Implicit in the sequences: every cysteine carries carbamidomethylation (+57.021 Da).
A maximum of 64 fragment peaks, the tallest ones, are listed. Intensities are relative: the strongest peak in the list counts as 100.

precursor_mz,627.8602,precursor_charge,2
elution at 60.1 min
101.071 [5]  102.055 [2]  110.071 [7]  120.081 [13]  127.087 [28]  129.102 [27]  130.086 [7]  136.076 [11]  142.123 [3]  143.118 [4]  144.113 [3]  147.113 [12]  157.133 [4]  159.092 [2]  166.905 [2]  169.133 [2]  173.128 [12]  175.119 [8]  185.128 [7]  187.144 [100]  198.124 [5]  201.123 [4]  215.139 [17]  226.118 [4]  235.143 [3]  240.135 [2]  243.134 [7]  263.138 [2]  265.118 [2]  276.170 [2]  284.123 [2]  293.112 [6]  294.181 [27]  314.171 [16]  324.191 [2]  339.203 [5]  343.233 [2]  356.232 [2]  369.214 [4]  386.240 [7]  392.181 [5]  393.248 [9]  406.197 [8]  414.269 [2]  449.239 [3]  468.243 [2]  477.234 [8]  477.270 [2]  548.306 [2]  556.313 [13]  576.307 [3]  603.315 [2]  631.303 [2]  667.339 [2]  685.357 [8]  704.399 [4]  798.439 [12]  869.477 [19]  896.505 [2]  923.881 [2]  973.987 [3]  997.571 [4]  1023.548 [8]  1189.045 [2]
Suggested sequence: (carb)-TLKALEYVFK
Probability: 99%
Could also be: nothing close
Modifications: carbamylation on the N-terminus
Theoretical neutral mass: 1253.7020 Da
Bonds covered: 8 of 9
Protein: Dedicator of cytokinesis protein 2 (DOCK2, Q92608)
Location: 736-745
Organism: Homo sapiens
Measured neutral mass: 1253.706 Da
Fragment matches:
- immonium E, 102.055
- immonium F, 120.081
- y1-H2O, 129.102
- y1-NH3, 130.086
- immonium Y, 136.076
- y1, 147.113
- b2-H2O, 240.135
- y2-H2O, 276.170
- y2, 294.181
- internal ALE, 314.171
- b3-NH3, 369.214
- b3, 386.240
- internal EYV, 392.181
- y3, 393.248
- internal LEY, 406.197
- internal ALEY, 477.234
- y4, 556.313
- y5-H2O, 667.339
- y5, 685.357
- y6, 798.439
- y7, 869.477
- y8, 997.571

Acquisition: Species of origin: Homo sapiens. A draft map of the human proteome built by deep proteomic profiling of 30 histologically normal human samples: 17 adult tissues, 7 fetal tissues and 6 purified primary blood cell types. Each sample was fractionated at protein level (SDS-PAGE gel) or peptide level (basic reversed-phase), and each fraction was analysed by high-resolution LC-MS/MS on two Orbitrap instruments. Sample details: clinical group: histologically normal; time: adult; material: CD4+ T cells; extract: SDS-PAGE gel protein fractionation; method: gel fractionation, LTQ Orbitrap Velos; fraction: 37. Cleavage enzyme: trypsin. How were the ions fragmented? By HCD.